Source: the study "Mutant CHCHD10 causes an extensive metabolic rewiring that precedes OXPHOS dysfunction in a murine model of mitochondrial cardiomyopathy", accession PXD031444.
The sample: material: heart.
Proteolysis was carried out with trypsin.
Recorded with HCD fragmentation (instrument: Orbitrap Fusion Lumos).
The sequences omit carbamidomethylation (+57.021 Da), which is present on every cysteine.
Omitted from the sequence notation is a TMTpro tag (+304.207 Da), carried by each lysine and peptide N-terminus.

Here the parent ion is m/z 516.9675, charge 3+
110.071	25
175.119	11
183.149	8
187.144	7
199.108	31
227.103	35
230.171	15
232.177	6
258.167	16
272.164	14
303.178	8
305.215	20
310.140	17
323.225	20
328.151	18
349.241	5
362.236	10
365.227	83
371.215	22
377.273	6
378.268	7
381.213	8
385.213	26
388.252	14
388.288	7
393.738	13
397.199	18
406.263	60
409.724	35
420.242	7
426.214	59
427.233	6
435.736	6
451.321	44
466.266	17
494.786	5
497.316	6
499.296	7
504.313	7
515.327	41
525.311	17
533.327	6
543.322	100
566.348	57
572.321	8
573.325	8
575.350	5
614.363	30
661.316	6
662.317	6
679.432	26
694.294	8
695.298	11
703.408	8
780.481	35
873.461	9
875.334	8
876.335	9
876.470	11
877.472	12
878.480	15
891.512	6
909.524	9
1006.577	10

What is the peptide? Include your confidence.
- THPETLDK: 99%

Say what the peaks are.
immonium H 110.071
internal-PE-CO 199.108
internal-PE 227.103
b2^2 272.164
whole tag 305.215
internal-PET-H2O 310.140
internal-PET 328.151
a1 378.268
b4^2 385.213
b1 406.263
b5^2 435.736
y1 451.321
y6-H2O^2 494.786
a2 515.327
b2-H2O 525.311
b2 543.322
y2 566.348
y7^2 572.321
y3 679.432
y4 780.481
y5-H2O 891.512
y5 909.524
y6 1006.577

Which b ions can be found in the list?
b1, b2, b4 and b5.

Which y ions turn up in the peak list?
y1, y2, y3, y4, y5, y6 and y7.

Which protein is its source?
Myoglobin (Mb, P04247), residues 36 to 43.